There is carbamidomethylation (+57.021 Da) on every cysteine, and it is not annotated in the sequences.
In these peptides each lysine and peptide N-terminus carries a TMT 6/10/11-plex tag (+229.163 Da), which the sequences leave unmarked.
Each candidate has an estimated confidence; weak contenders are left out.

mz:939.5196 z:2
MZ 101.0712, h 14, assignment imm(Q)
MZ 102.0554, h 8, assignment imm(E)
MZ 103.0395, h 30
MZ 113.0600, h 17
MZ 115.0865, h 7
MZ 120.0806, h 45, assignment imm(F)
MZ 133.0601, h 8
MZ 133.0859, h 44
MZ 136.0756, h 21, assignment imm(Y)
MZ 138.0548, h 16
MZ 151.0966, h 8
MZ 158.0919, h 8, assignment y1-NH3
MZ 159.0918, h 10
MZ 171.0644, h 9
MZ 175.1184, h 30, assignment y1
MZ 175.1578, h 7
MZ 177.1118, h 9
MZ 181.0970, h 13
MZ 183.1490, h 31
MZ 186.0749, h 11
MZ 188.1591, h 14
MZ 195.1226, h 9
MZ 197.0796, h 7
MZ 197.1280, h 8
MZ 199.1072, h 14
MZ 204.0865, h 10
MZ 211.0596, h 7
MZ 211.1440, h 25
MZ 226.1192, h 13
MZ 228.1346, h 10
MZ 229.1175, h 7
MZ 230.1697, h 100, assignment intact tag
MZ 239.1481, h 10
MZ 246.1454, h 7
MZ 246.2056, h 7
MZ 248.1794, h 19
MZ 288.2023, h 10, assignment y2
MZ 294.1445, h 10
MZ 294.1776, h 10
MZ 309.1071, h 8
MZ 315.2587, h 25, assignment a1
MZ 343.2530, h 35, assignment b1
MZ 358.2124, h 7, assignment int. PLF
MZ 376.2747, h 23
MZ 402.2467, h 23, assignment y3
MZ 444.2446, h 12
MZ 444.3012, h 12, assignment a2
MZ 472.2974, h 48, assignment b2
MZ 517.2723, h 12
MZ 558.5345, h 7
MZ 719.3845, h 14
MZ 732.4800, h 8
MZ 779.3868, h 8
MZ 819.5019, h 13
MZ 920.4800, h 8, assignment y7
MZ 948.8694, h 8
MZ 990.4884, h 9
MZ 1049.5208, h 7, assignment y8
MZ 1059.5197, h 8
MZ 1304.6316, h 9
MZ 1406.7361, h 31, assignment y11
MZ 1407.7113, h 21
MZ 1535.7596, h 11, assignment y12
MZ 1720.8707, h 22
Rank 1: LEPLFEQYINNLR
Certainty: secure
PTMs: only the fixed ones | Formula: C84[13C]4H137N20[15N]O24 | Calculated mass: 1877.0250 Da | Matched intensity: 43% | Cleavages seen: 7 of 12 | Peptide ends: one end was not made by the enzyme | Residues whose order the peaks leave open: P3-F5, Q7-N10

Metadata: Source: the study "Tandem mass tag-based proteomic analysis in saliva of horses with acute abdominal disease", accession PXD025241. The analysed material came from Equus caballus. Sample conditions: material: saliva; mixed conditions: acute abdominal disease and healthy horses with pooled internal standard. Digestion protease: trypsin. MS used: Q Exactive Plus.